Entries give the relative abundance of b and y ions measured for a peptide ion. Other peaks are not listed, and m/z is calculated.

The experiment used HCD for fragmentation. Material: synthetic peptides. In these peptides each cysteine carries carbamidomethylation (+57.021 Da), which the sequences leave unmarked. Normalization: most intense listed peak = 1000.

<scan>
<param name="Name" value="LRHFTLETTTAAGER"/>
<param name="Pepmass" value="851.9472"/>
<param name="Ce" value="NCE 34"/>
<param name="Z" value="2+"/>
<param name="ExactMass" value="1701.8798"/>
<mz_values>175.119 270.192 717.355 806.400 897.494 935.443 1048.527 1149.575 1296.643 1433.702</mz_values>
<intensity_values>1000 613 296 353 233 285 277 395 315 669</intensity_values>
<label>"y1" "b2" "y13 2+" "y8" "b7" "y9" "y10" "y11" "y12" "y13"</label>
</scan>

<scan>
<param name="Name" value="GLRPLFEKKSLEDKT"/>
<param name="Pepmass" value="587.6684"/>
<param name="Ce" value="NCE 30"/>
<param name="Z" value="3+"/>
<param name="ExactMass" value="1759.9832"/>
<mz_values>120.066 171.113 248.160 327.214 363.187 407.235 410.724 474.772 492.230 535.329 537.351 578.846 605.314 635.388 684.419 692.346 699.909 717.896 757.422 813.462 820.441 821.470 941.557 948.536 1069.652 1077.579</mz_values>
<intensity_values>238 28 224 185 162 42 103 197 58 408 185 171 49 143 260 320 566 60 1000 664 190 357 344 32 29 21</intensity_values>
<label>"y1" "b2" "y2" "b3" "y3" "b7 2+" "y7 2+" "y8 2+" "y4" "b9 2+" "b5" "b10 2+" "y5" "b11 2+" "b6" "y6" "b12 2+" "y12 2+" "b13 2+" "b7" "y7" "b14 2+" "b8" "y8" "b9" "y9"</label>
</scan>

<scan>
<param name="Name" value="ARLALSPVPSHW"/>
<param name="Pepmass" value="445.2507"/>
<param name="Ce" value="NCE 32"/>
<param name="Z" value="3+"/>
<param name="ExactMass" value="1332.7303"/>
<mz_values>205.097 228.146 263.624 306.695 341.230 342.156 355.221 361.685 412.267 429.188 525.351 526.241 612.383 625.309 722.362 808.504</mz_values>
<intensity_values>130 43 102 58 46 513 127 41 235 174 366 878 1000 66 78 34</intensity_values>
<label>"y1" "b2" "y4 2+" "b6 2+" "b3" "y2" "b7 2+" "y6 2+" "b4" "y3" "b5" "y4" "b6" "y5" "y6" "b8"</label>
</scan>

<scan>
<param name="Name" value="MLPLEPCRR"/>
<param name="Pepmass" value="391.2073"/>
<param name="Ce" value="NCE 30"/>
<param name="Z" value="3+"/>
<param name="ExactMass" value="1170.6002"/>
<mz_values>175.119 245.132 246.129 294.655 359.177 415.719 464.245 491.251 520.787 588.303 717.346 830.430</mz_values>
<intensity_values>77 50 3 182 72 210 1000 3 67 54 15 13</intensity_values>
<label>"y1" "b2" "y3 2+" "y4 2+" "y5 2+" "y6 2+" "y7 2+" "y3" "y8 2+" "y4" "y5" "y6"</label>
</scan>

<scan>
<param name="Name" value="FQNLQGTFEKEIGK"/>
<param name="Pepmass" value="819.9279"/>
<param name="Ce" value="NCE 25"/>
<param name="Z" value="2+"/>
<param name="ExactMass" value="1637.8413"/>
<mz_values>147.113 204.134 276.134 317.218 390.177 446.261 503.261 574.356 631.320 682.364 703.398 789.389 850.467 1008.536 1136.595 1249.679 1322.638 1363.722 1435.722</mz_values>
<intensity_values>309 628 1000 378 398 170 380 267 198 798 105 111 137 790 760 191 281 496 267</intensity_values>
<label>"y1" "y2" "b2" "y3" "b3" "y4" "b4" "y5" "b5" "y12 2+" "y6" "b7" "y7" "y9" "y10" "y11" "b11" "y12" "b12"</label>
</scan>

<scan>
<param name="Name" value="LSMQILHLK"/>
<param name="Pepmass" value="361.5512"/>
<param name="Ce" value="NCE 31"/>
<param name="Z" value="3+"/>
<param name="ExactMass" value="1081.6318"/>
<mz_values>147.113 199.132 201.123 255.674 260.197 397.256 441.765 460.222 510.340 623.424 751.482 882.523</mz_values>
<intensity_values>292 46 178 66 479 1000 19 90 733 700 524 22</intensity_values>
<label>"y1" "y3 2+" "b2" "y4 2+" "y2" "y3" "y7 2+" "b4" "y4" "y5" "y6" "y7"</label>
</scan>

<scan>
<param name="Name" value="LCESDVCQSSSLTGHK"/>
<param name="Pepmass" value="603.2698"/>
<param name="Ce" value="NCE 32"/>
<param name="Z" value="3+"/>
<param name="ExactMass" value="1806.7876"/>
<mz_values>147.113 274.122 284.172 321.682 341.193 365.198 403.165 408.714 442.241 472.743 490.197 552.759 555.325 602.293 605.224 642.357 659.806 703.322 704.292 729.389 767.844 816.421 847.859 864.323 944.480 1104.510 1203.579 1318.606 1405.638</mz_values>
<intensity_values>263 483 143 31 241 48 167 52 297 30 30 257 153 130 473 372 80 236 306 627 290 1000 346 34 332 395 55 47 63</intensity_values>
<label>"y1" "b2" "y2" "y6 2+" "y3" "y7 2+" "b3" "y8 2+" "y4" "y9 2+" "b4" "y10 2+" "y5" "y11 2+" "b5" "y6" "y12 2+" "y13 2+" "b6" "y7" "y14 2+" "y8" "y15 2+" "b7" "y9" "y10" "y11" "y12" "y13"</label>
</scan>

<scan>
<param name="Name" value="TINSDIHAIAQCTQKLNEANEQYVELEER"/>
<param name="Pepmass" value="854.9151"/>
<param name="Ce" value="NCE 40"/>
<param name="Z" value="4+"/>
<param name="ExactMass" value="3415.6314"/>
<mz_values>175.119 215.139 304.162 329.182 433.204 531.241 546.288 675.331 774.399 781.384 852.421 937.463 965.505 1036.542 1065.521 1164.601 1194.564</mz_values>
<intensity_values>832 449 568 117 318 113 571 1000 901 215 375 807 184 113 245 121 124</intensity_values>
<label>"y1" "b2" "y2" "b3" "y3" "b5" "y4" "y5" "y6" "b7" "b8" "y7" "b9" "b10" "y8" "b11" "y9"</label>
</scan>

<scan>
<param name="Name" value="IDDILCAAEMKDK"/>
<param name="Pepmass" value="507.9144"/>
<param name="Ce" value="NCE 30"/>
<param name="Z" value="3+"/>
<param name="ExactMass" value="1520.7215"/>
<mz_values>147.113 229.118 344.145 457.229 521.275 533.257 647.312 704.826 721.355 792.392 952.423 1065.507</mz_values>
<intensity_values>1000 410 382 111 130 340 361 612 295 278 283 198</intensity_values>
<label>"y1" "b2" "b3" "b4" "y4" "y9 2+" "y11 2+" "y12 2+" "y6" "y7" "y8" "y9"</label>
</scan>